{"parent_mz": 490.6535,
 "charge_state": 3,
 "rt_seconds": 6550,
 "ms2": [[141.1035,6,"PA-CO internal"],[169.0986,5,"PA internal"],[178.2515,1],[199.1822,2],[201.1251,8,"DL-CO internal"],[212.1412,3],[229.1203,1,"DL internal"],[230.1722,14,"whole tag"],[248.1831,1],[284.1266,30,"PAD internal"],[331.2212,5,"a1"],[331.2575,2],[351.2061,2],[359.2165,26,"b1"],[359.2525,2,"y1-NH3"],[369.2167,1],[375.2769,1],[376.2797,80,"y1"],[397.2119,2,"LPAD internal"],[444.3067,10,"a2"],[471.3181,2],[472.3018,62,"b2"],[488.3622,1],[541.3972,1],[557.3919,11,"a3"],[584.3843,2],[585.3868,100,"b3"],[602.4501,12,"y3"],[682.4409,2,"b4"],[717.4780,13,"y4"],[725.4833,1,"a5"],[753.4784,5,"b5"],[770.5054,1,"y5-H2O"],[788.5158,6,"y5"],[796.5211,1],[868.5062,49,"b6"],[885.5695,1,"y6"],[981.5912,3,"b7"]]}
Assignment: (+229.16)-ELLPADLLK(+229.16) (0.99)
Formula: C63[13C]8H122N12[15N]2O18; Calculated mass: 1468.9271 Da; Mass error: +7.9 ppm; Intensity explained: 96%; Bonds covered: 8 of 8; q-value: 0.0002; Taxon: Desulfitobacterium hafniense; Residues whose order the peaks leave open: none

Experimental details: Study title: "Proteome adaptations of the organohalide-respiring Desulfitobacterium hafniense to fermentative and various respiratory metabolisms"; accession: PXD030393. organism=Desulfitobacterium hafniense DCB-2. The sample: strain: DCB-2; material: cells; extract: OFF-Gel peptide fraction; fraction: 01. Protease: trypsin. Instrument used: Orbitrap Fusion Lumos. Fragmentation used: HCD.